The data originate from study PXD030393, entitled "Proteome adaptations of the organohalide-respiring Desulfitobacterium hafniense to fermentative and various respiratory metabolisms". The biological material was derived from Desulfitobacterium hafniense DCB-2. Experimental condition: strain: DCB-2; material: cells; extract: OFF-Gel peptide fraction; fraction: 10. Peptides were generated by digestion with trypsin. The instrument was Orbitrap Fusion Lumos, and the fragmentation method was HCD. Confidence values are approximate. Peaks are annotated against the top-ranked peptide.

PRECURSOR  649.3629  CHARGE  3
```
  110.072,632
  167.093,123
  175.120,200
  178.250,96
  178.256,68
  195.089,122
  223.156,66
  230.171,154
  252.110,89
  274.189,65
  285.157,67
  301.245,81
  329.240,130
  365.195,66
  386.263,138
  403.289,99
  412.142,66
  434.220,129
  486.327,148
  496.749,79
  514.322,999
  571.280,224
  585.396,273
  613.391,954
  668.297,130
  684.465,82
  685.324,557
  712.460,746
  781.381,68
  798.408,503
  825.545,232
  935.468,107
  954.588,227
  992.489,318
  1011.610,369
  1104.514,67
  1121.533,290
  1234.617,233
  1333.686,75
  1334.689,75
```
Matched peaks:
175.120	y(1) +R
274.189	y(2) +V
434.220	y(3) +C[+57.0215]
571.280	y(4) +H
685.324	y(5) +N
798.408	y(6) +L
935.468	y(7) +H
992.489	y(8) +G
496.749	y(8)^2
1121.533	y(9) +E
1234.617	y(10) +L
1333.686	y(11) +V
329.240	b(1) +[+229.1629]-V
386.263	b(2) +G
514.322	b(3) +Q
613.391	b(4) +V
712.460	b(5) +V
825.545	b(6) +L
954.588	b(7) +E
1011.610	b(8) +G
668.297	y(5)-NH3
781.381	y(6)-NH3
1104.514	y(9)-NH3
301.245	a(1)
486.327	a(3)
585.396	a(4)
684.465	a(5)
167.093	int. GH-CO
195.089	int. GH
252.110	int. NH
285.157	int. GQV
365.195	int. HLN
412.142	int. NHC[+57.0215]
110.072	imm. H
230.171	tag ion
1334.689	y(11) 13C
ID: [+229.1629]-VGQVVLEGHLNHC[+57.0215]VR
Assignment confidence: 99%
Mods: a TMT 6/10/11-plex tag on the N-terminus and carbamidomethylation on C13
Calculated monoisotopic mass: 1945.0519 Da
Precursor error: +7.7 ppm
Backbone bonds with an ion: 14 of 14
Taxon: Desulfitobacterium hafniense
Measured neutral mass: 1945.067 Da
Stretches of unproven order: none